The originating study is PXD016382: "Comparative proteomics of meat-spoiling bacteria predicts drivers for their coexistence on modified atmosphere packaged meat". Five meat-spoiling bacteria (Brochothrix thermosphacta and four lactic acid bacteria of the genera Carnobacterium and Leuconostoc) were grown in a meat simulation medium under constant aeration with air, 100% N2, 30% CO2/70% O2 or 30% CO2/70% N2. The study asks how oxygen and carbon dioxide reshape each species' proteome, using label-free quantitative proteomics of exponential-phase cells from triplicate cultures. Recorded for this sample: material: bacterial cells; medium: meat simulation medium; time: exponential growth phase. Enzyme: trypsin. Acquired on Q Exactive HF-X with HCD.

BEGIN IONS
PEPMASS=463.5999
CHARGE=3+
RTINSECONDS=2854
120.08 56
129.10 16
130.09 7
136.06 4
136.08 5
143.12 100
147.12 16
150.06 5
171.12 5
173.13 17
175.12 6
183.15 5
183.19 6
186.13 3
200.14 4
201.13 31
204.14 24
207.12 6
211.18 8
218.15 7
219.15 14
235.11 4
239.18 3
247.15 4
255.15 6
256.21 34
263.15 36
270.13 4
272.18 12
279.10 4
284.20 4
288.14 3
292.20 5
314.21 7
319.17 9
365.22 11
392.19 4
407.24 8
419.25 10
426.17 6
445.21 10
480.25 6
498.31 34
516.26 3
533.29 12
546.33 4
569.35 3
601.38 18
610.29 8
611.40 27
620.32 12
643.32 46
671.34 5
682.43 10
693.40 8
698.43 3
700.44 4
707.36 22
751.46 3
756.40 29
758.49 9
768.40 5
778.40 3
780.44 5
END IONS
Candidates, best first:
1) LRLDIASSNFPR, 0.99
Mods: none
Molecular formula: C61H101N19O18
Calculated mass: 1387.7572 Da
Explained intensity: 27%
Backbone bonds with an ion: 8 of 11
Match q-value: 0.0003
Observed mass: 1387.778 Da
Residues whose order the peaks leave open: L1-D4
Peaks accounted for: {"F immonium": 120.08, "y1": 175.12, "y2-NH3": 255.15, "y2": 272.18, "y3": 419.25, "b4": 498.31, "y4-NH3": 516.26, "y4": 533.29, "b5": 611.40, "y5": 620.32, "b6": 682.43, "y6": 707.36, "b7-H2O": 751.46, "y7": 778.40}